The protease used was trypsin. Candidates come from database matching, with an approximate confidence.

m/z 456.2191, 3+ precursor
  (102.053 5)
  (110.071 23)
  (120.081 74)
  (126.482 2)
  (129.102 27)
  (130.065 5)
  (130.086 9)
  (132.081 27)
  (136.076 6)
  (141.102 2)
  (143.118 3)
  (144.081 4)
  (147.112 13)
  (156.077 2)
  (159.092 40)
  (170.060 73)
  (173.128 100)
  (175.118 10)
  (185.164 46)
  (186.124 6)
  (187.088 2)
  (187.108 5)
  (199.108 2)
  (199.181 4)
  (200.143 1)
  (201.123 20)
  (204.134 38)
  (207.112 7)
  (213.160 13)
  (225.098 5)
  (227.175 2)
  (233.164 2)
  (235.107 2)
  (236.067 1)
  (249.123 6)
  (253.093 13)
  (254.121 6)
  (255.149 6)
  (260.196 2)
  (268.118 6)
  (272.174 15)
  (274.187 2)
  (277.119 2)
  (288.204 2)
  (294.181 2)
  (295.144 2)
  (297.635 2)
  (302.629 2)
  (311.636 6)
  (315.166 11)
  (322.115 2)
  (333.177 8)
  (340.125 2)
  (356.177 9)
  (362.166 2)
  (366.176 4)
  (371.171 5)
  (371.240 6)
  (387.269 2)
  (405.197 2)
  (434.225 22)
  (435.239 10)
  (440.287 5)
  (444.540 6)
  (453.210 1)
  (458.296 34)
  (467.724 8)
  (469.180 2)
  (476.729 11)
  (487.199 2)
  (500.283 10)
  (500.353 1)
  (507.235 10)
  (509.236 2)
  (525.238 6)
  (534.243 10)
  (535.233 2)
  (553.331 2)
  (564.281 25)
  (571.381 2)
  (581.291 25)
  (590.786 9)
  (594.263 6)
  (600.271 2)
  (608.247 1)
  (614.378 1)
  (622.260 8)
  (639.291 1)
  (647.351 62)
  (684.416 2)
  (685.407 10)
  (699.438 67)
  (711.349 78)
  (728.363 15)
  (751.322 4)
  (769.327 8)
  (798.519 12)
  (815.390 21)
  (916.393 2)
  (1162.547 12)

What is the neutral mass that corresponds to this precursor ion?
1365.635 Da, the result of (m/z minus 1.00728) times 3.

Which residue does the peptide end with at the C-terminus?
Lysine, K.

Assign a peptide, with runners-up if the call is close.
WIDHSFFTEGK, 99%

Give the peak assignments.
Imm-H	110.071
Imm-F	120.081
y1-H2O	129.102
y1-NH3	130.086
y1	147.112
Imm-W	159.092
y2-H2O	186.124
y2-NH3	187.108
y2	204.134
a2	272.174
y3-H2O	315.166
int DHS-H2O	322.115
y3	333.177
int DHS	340.125
int IDH	366.176
y4	434.225
int IDHS	453.210
y8-H2O++	467.724
y8++	476.729
y9-H2O++	525.238
y9++	534.243
y5	581.291
y10++	590.786
b5	639.291
y6	728.363
y7	815.390
y10-H2O	1162.547

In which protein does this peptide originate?
Glycoside hydrolase family 92 protein (SMACR_00804, A0A8S8ZV75), residues 748 to 758.

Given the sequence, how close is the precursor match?
Theoretical m/z = 456.2191, thus error = +0.1 ppm.